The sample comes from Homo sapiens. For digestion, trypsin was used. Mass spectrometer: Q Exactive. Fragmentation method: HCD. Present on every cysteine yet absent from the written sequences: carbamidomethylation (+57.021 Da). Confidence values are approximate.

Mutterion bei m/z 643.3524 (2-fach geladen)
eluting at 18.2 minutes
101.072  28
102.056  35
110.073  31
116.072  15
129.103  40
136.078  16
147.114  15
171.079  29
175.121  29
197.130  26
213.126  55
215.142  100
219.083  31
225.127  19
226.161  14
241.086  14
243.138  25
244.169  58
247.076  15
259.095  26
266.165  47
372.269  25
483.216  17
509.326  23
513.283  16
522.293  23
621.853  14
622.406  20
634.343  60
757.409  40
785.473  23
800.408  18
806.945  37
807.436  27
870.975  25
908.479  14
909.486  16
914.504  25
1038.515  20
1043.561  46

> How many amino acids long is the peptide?
10 amino acid residues.

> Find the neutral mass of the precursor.
1284.690 Da, the result of (m/z minus 1.00728) times 2.

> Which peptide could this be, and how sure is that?
  EIEEYIHKPK [99%]

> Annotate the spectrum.
102.056 a1, 110.073 H immonium, 129.103 y1-H2O, 136.078 Y immonium, 147.114 y1, 215.142 a2, 225.127 b2-H2O, 241.086 internal EE-H2O, 243.138 b2, 244.169 y2, 259.095 internal EE, 266.165 internal HK, 372.269 y3, 483.216 b4-H2O, 509.326 y4, 513.283 y8-H2O(2+), 522.293 y8(2+), 622.406 y5, 634.343 prec-H2O(2+), 785.473 y6, 914.504 y7, 1043.561 y8

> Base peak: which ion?
The peak at m/z 215.142 belongs to a2, i.e. the first 2 residues (EI), charge 1+, minus CO.

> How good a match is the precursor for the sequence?
The calculated value is m/z 643.3430, and the resulting error is +14.6 ppm.